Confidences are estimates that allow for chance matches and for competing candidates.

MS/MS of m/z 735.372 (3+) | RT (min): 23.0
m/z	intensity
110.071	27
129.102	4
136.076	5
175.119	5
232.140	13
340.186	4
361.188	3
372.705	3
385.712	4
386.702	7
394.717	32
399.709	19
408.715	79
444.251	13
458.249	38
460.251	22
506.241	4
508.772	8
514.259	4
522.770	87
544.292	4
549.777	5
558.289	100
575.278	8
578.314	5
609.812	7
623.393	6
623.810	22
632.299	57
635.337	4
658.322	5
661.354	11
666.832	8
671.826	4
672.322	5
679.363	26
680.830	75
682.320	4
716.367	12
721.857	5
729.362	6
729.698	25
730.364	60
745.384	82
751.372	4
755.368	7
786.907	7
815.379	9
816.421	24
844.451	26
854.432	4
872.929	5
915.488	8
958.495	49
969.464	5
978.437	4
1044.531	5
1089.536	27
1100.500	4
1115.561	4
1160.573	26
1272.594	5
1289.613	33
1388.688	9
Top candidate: HRVNATHVEAMNVIGDVEGR, very strong
Mods: none
Source protein: Ribose-phosphate pyrophosphokinase (prs, B2UL20)
Species: Akkermansia muciniphila
Neutral mass: 2203.094 Da
Order taken from the database: H1-A5, V17-E18
Marked peaks: imm(H) = 110.07, y1 = 175.12, y2 = 232.14, b6^2 = 340.19, b7-18^2 = 399.71, b7^2 = 408.72, b8^2 = 458.25, y4 = 460.25, b9-17^2 = 514.26, b9^2 = 522.77, b10-17^2 = 549.78, b10^2 = 558.29, y5 = 575.28, b5 = 578.31, b11^2 = 623.81, y6 = 632.30, b6-18 = 661.35, b12-18^2 = 671.83, b12-17^2 = 672.32, b6 = 679.36, b12^2 = 680.83, b13-17^2 = 721.86, precursor-18^3 = 729.36, precursor-17^3 = 729.70, b13^2 = 730.36, y7 = 745.38, b14^2 = 786.91, b7 = 816.42, y8 = 844.45, b16^2 = 872.93, b8 = 915.49, y9 = 958.50, b9 = 1044.53, y10 = 1089.54, b10 = 1115.56, y11 = 1160.57, y12-17 = 1272.59, y12 = 1289.61, y13 = 1388.69

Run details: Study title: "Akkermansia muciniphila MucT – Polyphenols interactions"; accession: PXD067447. Origin (species): Akkermansia muciniphila ATCC BAA-835. Sample details: strain: MucT (ATCC BAA-835); material: cells; medium: basal medium; treatment: vehicle control; time: 21 h. The proteins underwent trypsin digestion. Precursors were fragmented using HCD; instrument: Orbitrap Exploris 480.